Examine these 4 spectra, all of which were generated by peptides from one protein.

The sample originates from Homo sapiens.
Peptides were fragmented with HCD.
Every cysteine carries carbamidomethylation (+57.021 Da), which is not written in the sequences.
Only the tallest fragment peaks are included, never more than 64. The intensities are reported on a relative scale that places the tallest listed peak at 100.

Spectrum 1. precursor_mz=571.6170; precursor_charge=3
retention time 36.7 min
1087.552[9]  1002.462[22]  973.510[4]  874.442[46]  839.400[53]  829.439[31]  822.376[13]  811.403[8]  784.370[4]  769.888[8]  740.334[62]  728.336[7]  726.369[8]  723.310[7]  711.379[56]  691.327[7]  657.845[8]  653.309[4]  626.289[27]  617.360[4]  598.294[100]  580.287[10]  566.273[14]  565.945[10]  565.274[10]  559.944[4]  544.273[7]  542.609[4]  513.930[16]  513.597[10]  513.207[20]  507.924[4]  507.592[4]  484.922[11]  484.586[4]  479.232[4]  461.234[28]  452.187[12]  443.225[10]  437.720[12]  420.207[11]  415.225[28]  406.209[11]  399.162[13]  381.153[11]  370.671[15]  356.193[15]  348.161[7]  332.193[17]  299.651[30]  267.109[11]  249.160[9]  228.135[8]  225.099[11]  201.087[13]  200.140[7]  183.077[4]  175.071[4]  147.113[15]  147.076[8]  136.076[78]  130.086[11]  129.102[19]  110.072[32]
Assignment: SSSHNINVYIHENAK
Conf.: confident, 99%
Other candidates: nothing close
Fragment ions:
110.072 H immonium
129.102 y1-H2O
130.086 y1-NH3
136.076 Y immonium
147.076 a2
147.113 y1
175.071 b2
200.140 y2-H2O
225.099 int. SH
228.135 int. NI
267.109 int. HE
299.651 y5 2+
332.193 y3
356.193 y6 2+
370.671 b7 2+
381.153 b4-H2O
399.162 b4
420.207 b8 2+
437.720 y7 2+
443.225 y4-H2O
452.187 int. HENA
461.234 y4
484.586 y12 3+
513.207 b5
513.597 y13 3+
513.930 y13 3+ isotope
542.609 y14 3+
565.945 p-NH3 3+
580.287 y5-H2O
598.294 y5
626.289 b6
657.845 y11 2+
691.327 b12 2+
711.379 y6
723.310 b7-NH3
726.369 y12 2+
740.334 b7
769.888 y13 2+
811.403 a8
822.376 b8-NH3
839.400 b8
874.442 y7
973.510 y8
1002.462 b9
1087.552 y9

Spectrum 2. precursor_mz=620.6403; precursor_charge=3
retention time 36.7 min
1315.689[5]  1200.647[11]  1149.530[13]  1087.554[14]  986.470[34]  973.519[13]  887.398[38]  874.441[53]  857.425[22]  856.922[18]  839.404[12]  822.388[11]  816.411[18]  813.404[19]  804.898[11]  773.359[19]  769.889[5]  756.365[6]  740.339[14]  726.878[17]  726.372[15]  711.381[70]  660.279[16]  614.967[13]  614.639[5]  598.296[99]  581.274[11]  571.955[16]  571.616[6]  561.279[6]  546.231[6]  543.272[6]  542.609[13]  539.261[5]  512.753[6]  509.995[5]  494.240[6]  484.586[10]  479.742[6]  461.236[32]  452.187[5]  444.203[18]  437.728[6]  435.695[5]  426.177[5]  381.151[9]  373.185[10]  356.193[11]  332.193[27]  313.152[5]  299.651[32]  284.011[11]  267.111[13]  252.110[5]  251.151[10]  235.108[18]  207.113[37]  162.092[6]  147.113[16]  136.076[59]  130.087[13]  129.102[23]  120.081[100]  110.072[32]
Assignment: FSSSHNINVYIHENAK
Conf.: confident, 99%
Other candidates: nothing close
Fragment ions:
110.072 H immonium
120.081 F immonium
129.102 y1-H2O
130.087 y1-NH3
136.076 Y immonium
147.113 y1
207.113 a2
235.108 b2
251.151 int. IH
252.110 int. HN
267.111 int. HE
299.651 y5 2+
332.193 y3
356.193 y6 2+
381.151 int. HEN
435.695 b8-NH3 2+
437.728 y7 2+
444.203 b8 2+
452.187 int. HENA
461.236 y4
542.609 y14 3+
546.231 b5
571.616 y15 3+
581.274 y5-NH3
598.296 y5
614.639 p-H2O 3+
614.967 p-NH3 3+
660.279 b6
711.381 y6
726.372 y12 2+
726.878 y12 2+ isotope
769.889 y13 2+
773.359 b7
804.898 y14-NH3 2+
813.404 y14 2+
856.922 y15 2+
857.425 y7-NH3
874.441 y7
887.398 b8
973.519 y8
986.470 b9
1087.554 y9
1149.530 b10
1200.647 y10

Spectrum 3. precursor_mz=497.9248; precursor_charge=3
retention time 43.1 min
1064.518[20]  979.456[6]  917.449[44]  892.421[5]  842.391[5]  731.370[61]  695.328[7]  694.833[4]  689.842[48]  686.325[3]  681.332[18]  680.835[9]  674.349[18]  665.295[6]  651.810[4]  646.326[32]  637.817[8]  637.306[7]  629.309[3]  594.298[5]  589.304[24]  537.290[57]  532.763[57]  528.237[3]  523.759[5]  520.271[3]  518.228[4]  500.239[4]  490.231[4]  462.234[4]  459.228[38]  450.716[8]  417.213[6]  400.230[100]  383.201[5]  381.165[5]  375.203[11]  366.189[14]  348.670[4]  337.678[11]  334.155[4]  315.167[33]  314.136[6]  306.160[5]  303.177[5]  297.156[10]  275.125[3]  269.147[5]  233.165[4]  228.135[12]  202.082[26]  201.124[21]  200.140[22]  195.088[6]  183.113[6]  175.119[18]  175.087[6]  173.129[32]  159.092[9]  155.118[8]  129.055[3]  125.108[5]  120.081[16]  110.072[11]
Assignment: LSNLFWGHHPQR
Conf.: confident, 99%
Other candidates: nothing close
Fragment ions:
110.072 H immonium
120.081 F immonium
159.092 W immonium
173.129 a2
175.119 y1
183.113 b2-H2O
195.088 int. GH
200.140 int. NL-CO
201.124 b2
202.082 int. SN
228.135 int. NL
269.147 y4 2+
275.125 int. HH
297.156 b3-H2O
303.177 y2
306.160 int. FW-CO
315.167 b3
334.155 int. FW
337.678 y5 2+
366.189 y6 2+
375.203 int. NLF
381.165 int. WGH
383.201 y3-NH3
400.230 y3
450.716 y7-NH3 2+
459.228 y7 2+
462.234 int. SNLF
500.239 int. HHPQ
518.228 int. WGHH
528.237 int. FWGH
532.763 y8 2+
537.290 y4
589.304 y9 2+
637.817 y10-NH3 2+
646.326 y10 2+
674.349 y5
680.835 y11-H2O 2+
681.332 y11-NH3 2+
689.842 y11 2+
731.370 y6
917.449 y7
1064.518 y8

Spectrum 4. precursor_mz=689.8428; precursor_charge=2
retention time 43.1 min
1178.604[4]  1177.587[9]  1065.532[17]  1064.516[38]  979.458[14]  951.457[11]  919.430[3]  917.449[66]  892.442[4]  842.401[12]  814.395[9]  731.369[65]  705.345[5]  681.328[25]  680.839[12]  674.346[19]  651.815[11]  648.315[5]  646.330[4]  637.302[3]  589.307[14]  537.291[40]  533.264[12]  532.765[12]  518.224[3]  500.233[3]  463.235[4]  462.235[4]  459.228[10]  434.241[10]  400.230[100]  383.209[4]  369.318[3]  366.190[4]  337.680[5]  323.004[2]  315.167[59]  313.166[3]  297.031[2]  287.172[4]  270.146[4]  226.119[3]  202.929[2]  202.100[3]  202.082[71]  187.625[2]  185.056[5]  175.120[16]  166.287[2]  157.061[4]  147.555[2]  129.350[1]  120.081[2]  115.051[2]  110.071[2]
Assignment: SNLFWGHHPQR
Conf.: confident, 99%
Other candidates: nothing close
Fragment ions:
110.071 H immonium
120.081 F immonium
175.120 y1
185.056 b2-NH3
202.082 b2
226.119 int. PQ
287.172 a3
315.167 b3
337.680 y5 2+
366.190 y6 2+
383.209 y3-NH3
400.230 y3
434.241 a4
459.228 y7 2+
462.235 b4
518.224 int. WGHH
532.765 y8 2+
533.264 y8 2+ isotope
537.291 y4
589.307 y9 2+
646.330 y10 2+
648.315 b5
674.346 y5
680.839 p-H2O 2+
681.328 p-NH3 2+
705.345 b6
731.369 y6
814.395 a7
842.401 b7
917.449 y7
951.457 a8
979.458 b8
1064.516 y8
1177.587 y9

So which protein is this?
Insulin-like peptide INSL6 (INSL6, Q9Y581).

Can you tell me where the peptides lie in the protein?
FSSSHNINVYIHENAK (131-146), SSSHNINVYIHENAK (132-146), LSNLFWGHHPQR (158-169), SNLFWGHHPQR (159-169).

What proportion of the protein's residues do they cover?
Of 213 residues, they cover 28 (13%).